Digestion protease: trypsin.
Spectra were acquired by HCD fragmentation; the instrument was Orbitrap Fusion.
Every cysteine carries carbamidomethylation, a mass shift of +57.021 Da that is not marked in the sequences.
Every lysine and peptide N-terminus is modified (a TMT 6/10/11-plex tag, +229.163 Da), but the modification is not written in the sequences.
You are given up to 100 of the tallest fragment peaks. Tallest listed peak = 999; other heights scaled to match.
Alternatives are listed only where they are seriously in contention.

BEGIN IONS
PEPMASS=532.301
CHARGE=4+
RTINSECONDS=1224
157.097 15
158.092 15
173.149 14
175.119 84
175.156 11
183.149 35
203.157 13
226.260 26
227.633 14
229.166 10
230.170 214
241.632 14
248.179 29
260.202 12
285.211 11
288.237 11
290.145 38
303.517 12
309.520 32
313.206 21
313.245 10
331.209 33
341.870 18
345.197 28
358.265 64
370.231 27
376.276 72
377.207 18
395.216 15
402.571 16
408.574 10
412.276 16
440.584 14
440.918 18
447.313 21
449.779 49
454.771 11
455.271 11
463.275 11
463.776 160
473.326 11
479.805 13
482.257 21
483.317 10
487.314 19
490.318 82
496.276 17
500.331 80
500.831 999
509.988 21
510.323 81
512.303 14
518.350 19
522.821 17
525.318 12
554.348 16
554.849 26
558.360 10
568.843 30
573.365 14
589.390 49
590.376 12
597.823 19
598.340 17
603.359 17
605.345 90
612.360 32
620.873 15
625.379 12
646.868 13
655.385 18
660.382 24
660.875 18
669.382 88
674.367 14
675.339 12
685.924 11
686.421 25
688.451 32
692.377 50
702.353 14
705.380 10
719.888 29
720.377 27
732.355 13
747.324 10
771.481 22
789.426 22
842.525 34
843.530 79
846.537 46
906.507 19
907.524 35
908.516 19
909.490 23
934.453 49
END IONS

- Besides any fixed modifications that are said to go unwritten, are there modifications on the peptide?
  No, none to report.

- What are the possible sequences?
  * DHSKPISNPSDNK: 99%

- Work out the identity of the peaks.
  {"230.170": "whole tag", "463.776": "b4^2", "605.345": "y3", "669.382": "b8^2", "490.318": "y2", "376.276": "y1", "358.265": "y1-18", "692.377": "y4", "612.360": "b7^2", "309.520": "b4^3", "568.843": "b6^2", "345.197": "b1", "660.382": "b8-18^2", "789.426": "y5", "482.257": "b2", "341.870": "b5^3", "660.875": "b8-17^2", "603.359": "b7-18^2", "395.216": "y5^2", "241.632": "b2^2", "674.367": "y4-18", "512.303": "b5^2", "455.271": "b4-18^2 isotope", "454.771": "b4-18^2", "408.574": "b7^3"}

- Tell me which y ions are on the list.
  y1, y2, y3, y4 and y5.